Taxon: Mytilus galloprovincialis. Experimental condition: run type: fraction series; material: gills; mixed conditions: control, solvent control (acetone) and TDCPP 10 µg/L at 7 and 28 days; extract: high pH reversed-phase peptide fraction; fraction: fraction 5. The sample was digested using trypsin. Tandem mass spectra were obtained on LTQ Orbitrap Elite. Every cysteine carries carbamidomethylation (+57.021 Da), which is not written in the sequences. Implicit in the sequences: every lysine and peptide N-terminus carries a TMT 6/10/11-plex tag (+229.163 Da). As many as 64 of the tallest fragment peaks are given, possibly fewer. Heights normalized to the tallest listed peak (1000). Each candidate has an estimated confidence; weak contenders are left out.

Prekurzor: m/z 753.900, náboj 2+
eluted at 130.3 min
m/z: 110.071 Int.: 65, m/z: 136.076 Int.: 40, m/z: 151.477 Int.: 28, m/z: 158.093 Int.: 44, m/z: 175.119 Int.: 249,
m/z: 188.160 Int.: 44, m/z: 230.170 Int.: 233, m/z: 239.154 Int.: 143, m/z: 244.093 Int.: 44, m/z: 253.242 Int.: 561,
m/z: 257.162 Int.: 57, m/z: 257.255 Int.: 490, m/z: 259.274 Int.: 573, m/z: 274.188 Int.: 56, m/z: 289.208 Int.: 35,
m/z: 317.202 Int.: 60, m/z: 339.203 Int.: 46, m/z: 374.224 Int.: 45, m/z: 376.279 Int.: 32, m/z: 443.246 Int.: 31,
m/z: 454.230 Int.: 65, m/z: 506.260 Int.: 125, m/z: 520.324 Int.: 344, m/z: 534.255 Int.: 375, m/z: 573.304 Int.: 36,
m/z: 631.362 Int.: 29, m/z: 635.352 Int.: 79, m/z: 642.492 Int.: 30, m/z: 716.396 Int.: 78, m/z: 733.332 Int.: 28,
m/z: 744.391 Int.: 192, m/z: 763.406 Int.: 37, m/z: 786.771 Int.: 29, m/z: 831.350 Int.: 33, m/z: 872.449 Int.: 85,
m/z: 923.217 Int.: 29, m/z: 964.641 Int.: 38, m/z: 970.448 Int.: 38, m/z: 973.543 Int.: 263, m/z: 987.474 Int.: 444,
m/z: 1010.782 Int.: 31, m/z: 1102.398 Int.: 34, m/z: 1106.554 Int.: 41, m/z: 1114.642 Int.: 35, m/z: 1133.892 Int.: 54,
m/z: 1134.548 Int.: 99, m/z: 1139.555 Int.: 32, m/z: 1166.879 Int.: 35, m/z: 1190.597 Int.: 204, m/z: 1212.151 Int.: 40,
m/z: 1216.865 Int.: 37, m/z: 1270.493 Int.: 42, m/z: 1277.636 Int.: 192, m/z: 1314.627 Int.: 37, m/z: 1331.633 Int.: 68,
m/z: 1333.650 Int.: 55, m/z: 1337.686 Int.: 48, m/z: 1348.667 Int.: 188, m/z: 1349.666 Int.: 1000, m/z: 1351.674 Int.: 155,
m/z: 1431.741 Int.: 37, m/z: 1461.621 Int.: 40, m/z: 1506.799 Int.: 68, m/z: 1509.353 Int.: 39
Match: SGCPLQDFVVR, probability 99%
PTMs: only the fixed ones
Elemental formula: C63[13C]4H108N17[15N]O19S
Theoretical neutral mass: 1505.7863 Da
Explained intensity: 43%
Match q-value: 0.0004
Explained peaks:
  158.093 y(1)-NH3
  175.119 y(1)
  230.170 cleaved tag
  257.162 y(2)-NH3
  274.188 y(2)
  289.208 a(1)
  317.202 b(1)
  339.203 int(PLQ)
  374.224 b(2)
  454.230 int(PLQD)
  506.260 a(3)
  520.324 y(4)
  534.255 b(3)
  635.352 y(5)
  716.396 a(5)
  744.391 b(5)
  763.406 y(6)
  872.449 b(6)
  970.448 b(7)-NH3
  973.543 y(8)
  987.474 b(7)
  1106.554 a(8)
  1134.548 b(8)
  1190.597 y(10)
  1506.799 p